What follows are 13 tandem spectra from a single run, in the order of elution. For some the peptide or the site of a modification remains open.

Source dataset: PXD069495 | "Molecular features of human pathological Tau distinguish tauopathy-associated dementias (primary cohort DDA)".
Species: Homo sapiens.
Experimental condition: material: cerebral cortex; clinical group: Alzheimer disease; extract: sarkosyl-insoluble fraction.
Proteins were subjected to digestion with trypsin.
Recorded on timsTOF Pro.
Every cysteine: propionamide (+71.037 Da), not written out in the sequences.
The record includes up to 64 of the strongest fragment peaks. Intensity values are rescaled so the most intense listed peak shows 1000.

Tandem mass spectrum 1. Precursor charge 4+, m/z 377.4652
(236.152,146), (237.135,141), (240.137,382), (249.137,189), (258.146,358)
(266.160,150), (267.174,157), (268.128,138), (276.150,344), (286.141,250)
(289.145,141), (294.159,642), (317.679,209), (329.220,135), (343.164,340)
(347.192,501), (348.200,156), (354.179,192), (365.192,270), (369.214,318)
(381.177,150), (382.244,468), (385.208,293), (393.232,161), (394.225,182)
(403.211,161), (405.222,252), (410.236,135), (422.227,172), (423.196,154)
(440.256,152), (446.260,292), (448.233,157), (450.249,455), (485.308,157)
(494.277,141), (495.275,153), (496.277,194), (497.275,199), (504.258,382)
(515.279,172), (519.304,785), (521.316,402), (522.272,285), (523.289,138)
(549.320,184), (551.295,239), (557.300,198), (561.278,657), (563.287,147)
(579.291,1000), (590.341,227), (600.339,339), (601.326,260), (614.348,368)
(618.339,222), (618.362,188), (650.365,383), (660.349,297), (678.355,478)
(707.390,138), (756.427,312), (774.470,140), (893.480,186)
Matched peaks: 347.192 [y3], 446.260 [y4], 600.339 [y6], 756.427 [y8], 893.480 [y9], 515.279 [b5], 258.146 [b5^2], 614.348 [b6], 497.275 [b5-18], 249.137 [b5-18^2]
Sequence: TKEGVVHGVAT(-h2o)VAEK
Assignment confidence: 25%
Next best: T(-h2o)KEGVVHGVATVAEK, probability 5%; something unlisted, probability 70%

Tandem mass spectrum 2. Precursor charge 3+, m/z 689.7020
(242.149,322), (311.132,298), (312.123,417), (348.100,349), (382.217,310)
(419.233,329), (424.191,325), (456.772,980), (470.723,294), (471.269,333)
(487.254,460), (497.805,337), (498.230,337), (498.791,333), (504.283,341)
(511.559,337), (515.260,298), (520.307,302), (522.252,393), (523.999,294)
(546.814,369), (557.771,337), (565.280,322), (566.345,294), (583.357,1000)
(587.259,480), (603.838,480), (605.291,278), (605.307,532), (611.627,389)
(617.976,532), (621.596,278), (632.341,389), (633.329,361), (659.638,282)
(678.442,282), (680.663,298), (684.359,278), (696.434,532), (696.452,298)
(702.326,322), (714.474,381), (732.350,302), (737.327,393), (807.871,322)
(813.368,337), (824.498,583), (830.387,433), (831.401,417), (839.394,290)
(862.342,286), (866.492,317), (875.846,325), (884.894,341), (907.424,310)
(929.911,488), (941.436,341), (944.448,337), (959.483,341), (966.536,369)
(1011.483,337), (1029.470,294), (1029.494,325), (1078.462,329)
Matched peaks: 504.283 [y4], 632.341 [y6], 583.357 [b6], 696.434 [b7], 824.498 [b8], 546.814 [b11^2], 487.254 [y4-17], 830.387 [y8-17], 1029.494 [y10-17], 515.260 [y10-17^2], 678.442 [b7-18]
Sequence: KAAAQLLQS(-h2o)QAQQSGAQQTK
Assignment confidence: 30%
Next best: KAAAQLLQSQAQQS(-h2o)GAQQTK, probability 5%; something unlisted, probability 65%

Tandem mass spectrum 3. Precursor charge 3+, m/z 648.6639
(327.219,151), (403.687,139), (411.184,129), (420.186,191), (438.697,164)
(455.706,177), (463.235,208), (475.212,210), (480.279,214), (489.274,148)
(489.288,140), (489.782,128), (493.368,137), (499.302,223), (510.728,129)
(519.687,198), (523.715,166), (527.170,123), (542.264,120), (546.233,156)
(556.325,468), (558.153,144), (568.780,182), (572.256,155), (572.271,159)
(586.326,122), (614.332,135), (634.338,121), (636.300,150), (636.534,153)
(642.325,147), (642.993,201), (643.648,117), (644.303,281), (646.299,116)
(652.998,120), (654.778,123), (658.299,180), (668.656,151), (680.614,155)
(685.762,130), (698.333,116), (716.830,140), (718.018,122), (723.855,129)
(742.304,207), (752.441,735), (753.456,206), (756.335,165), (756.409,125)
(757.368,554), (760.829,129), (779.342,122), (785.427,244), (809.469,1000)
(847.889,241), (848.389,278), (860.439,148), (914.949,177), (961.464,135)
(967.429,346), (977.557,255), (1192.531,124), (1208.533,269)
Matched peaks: 499.302 [y5], 556.325 [y6], 752.441 [y8], 809.469 [y9], 977.557 [y11], 489.274 [y11^2], 742.304 [b8], 420.186 [b9^2], 455.706 [b10^2], 967.429 [b11], 1192.531 [b14], 411.184 [b9-18^2], 475.212 [b11-18^2], 636.300 [b15-18^2], 642.993 [prec-17^3]
Sequence: SGDRGET(-h2o)GPAGPAGPVGPVGAR
Assignment confidence: 15%
Next best: S(-h2o)GDRGETGPAGPAGPVGPVGAR, probability 10%; SGD(-h2o)RGETGPAGPAGPVGPVGAR, probability 10%; SGDRGE(-h2o)TGPAGPAGPVGPVGAR, probability 5%; something unlisted, probability 60%

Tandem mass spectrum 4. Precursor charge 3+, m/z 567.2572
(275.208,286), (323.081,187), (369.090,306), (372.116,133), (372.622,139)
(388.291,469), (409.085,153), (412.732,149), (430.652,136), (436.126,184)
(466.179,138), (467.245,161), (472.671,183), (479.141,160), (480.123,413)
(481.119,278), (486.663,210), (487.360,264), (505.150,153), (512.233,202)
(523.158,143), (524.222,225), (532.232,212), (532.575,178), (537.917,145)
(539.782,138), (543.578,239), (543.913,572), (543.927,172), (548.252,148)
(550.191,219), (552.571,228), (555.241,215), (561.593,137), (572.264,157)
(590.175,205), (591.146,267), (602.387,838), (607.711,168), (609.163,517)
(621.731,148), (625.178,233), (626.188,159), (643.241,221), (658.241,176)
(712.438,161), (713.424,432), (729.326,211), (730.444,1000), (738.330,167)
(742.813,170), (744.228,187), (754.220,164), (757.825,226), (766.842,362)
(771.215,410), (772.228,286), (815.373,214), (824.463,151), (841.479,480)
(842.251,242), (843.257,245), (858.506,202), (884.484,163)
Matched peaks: 275.208 [y2], 388.291 [y3], 487.360 [y4], 602.387 [y5], 730.444 [y6], 858.506 [y7], 543.578 [y14^3], 771.215 [b7], 842.251 [b8], 712.438 [y6-18], 713.424 [y6-17], 841.479 [y7-17], 757.825 [y13-17^2], 843.257 [b8 isotope]
Sequence: APGAEEYAQQDVLKK and an iron(III) ion in place of three protons (+52.911 Da), position not fixed by the fragments
Assignment confidence: 90%
Protein: 2',3'-cyclic-nucleotide 3'-phosphodiesterase (CNP, P09543)

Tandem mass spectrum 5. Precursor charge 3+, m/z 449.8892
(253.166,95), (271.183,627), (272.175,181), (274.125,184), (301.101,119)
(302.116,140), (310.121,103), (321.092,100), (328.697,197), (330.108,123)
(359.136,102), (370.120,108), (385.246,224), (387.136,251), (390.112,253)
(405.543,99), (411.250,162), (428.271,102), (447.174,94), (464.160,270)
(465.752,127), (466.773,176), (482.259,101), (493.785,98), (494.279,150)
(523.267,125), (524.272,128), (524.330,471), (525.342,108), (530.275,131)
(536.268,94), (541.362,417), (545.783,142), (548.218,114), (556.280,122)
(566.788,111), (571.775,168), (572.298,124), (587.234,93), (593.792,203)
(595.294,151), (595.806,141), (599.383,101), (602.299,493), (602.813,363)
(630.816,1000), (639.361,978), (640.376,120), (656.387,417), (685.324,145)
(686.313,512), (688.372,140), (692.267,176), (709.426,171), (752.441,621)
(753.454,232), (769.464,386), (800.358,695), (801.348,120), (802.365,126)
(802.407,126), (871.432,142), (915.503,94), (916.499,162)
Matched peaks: 272.175 [y2], 428.271 [y3], 541.362 [y4], 271.183 [y4^2], 656.387 [y5], 328.697 [y5^2], 769.464 [y6], 466.773 [y7^2], 602.299 [y9^2], 630.816 [y10^2], 692.267 [b6], 411.250 [y3-17], 524.330 [y4-17], 639.361 [y5-17], 752.441 [y6-17], 915.503 [y7-17], 593.792 [y9-17^2], 548.218 [int(N(-nh3)CYL)]
Sequence: SGN(-nh3)CYLDIRPR
Assignment confidence: 75%
Next best: something unlisted, probability 25%

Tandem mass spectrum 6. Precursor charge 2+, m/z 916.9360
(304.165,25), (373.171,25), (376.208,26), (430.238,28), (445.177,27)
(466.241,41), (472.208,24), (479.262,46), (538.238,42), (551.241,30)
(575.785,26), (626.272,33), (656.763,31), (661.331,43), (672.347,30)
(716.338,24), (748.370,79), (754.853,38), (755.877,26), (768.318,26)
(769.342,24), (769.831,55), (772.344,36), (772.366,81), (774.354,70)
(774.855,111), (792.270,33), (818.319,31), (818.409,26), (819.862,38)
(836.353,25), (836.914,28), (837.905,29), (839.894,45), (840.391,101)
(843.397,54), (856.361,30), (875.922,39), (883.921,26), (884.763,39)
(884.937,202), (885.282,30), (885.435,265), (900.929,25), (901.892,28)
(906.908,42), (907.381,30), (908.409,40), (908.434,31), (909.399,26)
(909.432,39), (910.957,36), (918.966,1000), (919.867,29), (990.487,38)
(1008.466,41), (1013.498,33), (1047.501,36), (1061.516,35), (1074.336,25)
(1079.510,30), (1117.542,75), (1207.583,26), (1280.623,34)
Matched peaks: -
Sequence: unassigned

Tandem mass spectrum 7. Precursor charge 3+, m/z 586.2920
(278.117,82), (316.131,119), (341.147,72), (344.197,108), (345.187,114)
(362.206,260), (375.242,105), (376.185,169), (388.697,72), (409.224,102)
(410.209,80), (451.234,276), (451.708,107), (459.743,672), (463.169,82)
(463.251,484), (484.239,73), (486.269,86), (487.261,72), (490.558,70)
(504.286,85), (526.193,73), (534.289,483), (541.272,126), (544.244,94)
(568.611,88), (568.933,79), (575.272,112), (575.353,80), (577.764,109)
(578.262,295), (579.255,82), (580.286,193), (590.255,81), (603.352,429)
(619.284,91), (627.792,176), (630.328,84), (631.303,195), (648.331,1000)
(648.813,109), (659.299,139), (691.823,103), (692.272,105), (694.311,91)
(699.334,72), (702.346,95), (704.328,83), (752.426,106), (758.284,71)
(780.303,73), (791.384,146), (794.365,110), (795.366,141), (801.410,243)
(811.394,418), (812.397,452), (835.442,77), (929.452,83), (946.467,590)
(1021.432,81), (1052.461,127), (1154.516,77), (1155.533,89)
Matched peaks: 362.206 [y3], 463.251 [y4], 534.289 [y5], 648.331 [y6], 811.394 [y7], 1154.516 [y10], 577.764 [y10^2], 691.823 [y12^2], 375.242 [b3], 504.286 [b4], 603.352 [b5], 835.442 [b7], 946.467 [b8], 344.197 [y3-18], 630.328 [y6-18], 631.303 [y6-17], 794.365 [y7-17], 486.269 [b4-18], 487.261 [b4-17], 409.224 [b7-18^2], 929.452 [b8-17], 580.286 [prec-18^3], 278.117 [int(YN)], 376.185 [int(FVE)]
Sequence: KFVEVMTE(-h2o)YNATQSK
Assignment confidence: 70%
Next best: KFVEVMT(-h2o)EYNATQSK, probability 15%
Protein: Syntaxin-1B (STX1B, P61266)

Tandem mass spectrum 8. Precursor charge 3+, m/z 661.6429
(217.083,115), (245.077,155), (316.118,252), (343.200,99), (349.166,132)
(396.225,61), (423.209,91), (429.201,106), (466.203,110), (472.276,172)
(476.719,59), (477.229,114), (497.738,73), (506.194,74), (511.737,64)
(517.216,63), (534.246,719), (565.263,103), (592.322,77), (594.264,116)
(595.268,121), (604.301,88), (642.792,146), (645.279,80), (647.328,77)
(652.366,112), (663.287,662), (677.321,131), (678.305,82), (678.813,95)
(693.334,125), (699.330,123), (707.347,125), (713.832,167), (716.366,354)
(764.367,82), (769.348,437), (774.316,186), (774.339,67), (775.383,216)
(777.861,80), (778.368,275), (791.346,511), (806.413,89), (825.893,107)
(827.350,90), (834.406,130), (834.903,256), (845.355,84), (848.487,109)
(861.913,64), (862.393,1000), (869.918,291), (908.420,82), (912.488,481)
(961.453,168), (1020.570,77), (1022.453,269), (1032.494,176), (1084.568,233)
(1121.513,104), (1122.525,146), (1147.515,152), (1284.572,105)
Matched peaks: 349.166 [y2], 477.229 [y3], 534.246 [y4], 663.287 [y5], 791.346 [y6], 862.393 [y7], 961.453 [y8], 1032.494 [y9], 1147.515 [y10], 1284.572 [y11], 642.792 [y11^2], 678.305 [y12^2], 713.832 [y13^2], 777.861 [y14^2], 834.406 [y15^2], 869.918 [y16^2], 245.077 [b2], 316.118 [b3], 429.201 [b4], 699.330 [b7], 1022.453 [b10], 511.737 [b10^2], 1121.513 [b11], 517.216 [y4-17], 645.279 [y5-18], 774.316 [y6-17], 845.355 [y7-17], 565.263 [y10-18^2], 769.348 [y14-17^2], 825.893 [y15-17^2], 217.083 [a2], 834.903 [y15^2 isotope]
Sequence: N(deam)EAIQAAHDAVAQEGQCR
Assignment confidence: 98%
PTMs: deamidation on N1; Protein: Ubiquitin carboxyl-terminal hydrolase isozyme L1 (UCHL1, P09936); Order taken from the database: N1-E2, C17-R18

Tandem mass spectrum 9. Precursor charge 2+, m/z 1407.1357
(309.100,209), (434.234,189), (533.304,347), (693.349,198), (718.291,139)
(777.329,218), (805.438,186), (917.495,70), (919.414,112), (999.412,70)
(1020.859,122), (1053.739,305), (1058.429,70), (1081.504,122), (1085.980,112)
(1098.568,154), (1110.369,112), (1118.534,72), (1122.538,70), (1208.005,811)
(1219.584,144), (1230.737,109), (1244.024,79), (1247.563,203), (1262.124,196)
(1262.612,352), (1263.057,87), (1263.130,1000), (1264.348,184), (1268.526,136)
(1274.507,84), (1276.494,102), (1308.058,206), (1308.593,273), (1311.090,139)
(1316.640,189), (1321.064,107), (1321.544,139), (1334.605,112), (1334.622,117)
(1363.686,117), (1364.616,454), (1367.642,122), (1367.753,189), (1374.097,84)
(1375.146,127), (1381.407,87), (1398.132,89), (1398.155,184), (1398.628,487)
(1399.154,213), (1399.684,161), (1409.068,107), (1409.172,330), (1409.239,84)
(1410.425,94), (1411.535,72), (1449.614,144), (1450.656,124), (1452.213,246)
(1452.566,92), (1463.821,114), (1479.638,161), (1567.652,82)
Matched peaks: 434.234 [y4], 533.304 [y5], 1081.504 [y10], 1364.616 [y13], 1479.638 [y14], 718.291 [b9], 1247.563 [b14], 1334.605 [b15], 1449.614 [b16], 1398.132 [prec-18^2], 1398.628 [prec-17^2]
Sequence: GAGAASSTDSLDTLSN(deam)GPEGCM(ox)VAVATSR
Assignment confidence: 80%
Next best: something unlisted, probability 20%

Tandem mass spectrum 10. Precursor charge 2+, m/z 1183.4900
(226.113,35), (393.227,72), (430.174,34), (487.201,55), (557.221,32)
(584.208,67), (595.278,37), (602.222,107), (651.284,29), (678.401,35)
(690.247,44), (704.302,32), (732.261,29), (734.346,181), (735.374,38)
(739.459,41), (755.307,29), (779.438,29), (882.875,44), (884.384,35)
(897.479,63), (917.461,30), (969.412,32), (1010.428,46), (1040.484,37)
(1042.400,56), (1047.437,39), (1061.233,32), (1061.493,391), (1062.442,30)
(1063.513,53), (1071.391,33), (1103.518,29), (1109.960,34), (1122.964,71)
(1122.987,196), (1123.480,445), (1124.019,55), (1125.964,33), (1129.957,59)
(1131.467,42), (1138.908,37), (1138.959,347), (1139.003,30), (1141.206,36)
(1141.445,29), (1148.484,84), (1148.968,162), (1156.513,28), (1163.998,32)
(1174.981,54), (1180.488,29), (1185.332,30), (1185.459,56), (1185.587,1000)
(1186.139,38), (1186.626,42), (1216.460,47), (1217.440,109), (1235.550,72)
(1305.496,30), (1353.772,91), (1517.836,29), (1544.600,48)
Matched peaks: 393.227 [y3], 734.346 [y6], 1061.493 [y9], 1235.550 [y10], 882.875 [y14^2], 430.174 [b4], 487.201 [b5], 602.222 [b6], 1305.496 [b11], 584.208 [b6-18], 1174.981 [prec-17^2]
Sequence: GEGWGDP(ox)CELCPTEPDEAFR
Assignment confidence: 40%
Next best: something unlisted, probability 60%

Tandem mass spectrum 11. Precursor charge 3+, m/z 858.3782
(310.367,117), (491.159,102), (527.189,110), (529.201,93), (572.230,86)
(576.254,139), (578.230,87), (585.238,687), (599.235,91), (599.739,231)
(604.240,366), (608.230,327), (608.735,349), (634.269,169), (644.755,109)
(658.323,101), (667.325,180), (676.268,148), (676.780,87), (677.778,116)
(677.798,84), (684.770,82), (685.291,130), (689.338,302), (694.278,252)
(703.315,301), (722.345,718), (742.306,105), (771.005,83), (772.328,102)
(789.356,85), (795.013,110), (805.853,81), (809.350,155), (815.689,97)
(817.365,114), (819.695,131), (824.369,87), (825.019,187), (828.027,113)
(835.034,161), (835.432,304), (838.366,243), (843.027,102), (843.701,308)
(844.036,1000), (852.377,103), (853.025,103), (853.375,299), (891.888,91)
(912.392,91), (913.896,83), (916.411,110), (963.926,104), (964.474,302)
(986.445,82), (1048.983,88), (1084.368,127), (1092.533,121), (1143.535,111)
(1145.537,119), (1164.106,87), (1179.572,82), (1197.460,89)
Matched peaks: -
Sequence: unassigned

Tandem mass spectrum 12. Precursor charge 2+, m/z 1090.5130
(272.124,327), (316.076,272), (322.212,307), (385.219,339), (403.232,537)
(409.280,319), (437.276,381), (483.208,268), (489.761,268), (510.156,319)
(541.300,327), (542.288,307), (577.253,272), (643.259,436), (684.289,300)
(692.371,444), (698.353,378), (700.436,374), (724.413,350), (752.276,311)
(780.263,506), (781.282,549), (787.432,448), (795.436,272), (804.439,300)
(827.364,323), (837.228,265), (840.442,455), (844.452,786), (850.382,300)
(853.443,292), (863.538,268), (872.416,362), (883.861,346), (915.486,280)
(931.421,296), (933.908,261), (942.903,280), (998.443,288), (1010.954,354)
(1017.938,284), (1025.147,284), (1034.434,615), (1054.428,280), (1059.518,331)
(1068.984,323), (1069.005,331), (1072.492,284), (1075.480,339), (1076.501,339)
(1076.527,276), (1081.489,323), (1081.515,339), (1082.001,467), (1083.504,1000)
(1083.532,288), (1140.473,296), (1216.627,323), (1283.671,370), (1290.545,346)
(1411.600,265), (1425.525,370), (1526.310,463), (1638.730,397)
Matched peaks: 403.232 [y3], 787.432 [y7], 844.452 [y8], 915.486 [y9], 1216.627 [y12], 998.443 [y19^2], 780.263 [b7], 385.219 [y3-18], 692.371 [y14-17^2], 752.276 [a7], 1081.489 [prec-18^2], 1082.001 [prec-17^2], 272.124 [int(AEA)]
Sequence: ALINADELASDVAGAEALLDR plus an iron(III) ion in place of three protons (+52.911 Da), site not determined
Assignment confidence: 40%
Next best: something unlisted, probability 60%

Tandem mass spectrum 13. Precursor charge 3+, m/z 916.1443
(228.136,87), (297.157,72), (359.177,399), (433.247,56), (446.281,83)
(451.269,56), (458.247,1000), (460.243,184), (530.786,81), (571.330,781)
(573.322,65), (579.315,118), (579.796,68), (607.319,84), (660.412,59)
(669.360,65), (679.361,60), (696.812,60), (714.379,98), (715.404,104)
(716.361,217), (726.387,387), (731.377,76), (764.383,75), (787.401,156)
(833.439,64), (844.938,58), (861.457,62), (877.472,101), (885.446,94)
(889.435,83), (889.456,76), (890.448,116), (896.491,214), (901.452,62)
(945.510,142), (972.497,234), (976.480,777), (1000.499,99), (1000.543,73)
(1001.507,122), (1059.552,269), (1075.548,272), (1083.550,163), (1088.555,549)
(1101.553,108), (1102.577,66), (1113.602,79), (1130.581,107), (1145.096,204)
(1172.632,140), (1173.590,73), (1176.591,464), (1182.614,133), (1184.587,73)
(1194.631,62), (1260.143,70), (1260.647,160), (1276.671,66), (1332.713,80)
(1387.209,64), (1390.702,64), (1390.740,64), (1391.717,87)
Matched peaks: 579.315 [y4], 726.387 [y5], 889.435 [y6], 976.480 [y7], 1075.548 [y8], 1176.591 [y9], 1088.555 [y19^2], 1145.096 [y20^2], 1194.631 [y21^2], 1260.143 [y22^2], 228.136 [b2], 359.177 [b3], 458.247 [b4], 571.330 [b5], 896.491 [b8], 1059.552 [b9], 1172.632 [b10], 433.247 [y3-17], 579.796 [y9-18^2], 716.361 [int(PDLYLN)], 1260.647 [y22^2 isotope]
Sequence: NIMVIPDLYLNAGGVTVSYFEW(kyn)LK
Assignment confidence: 80%
Next best: something unlisted, probability 20%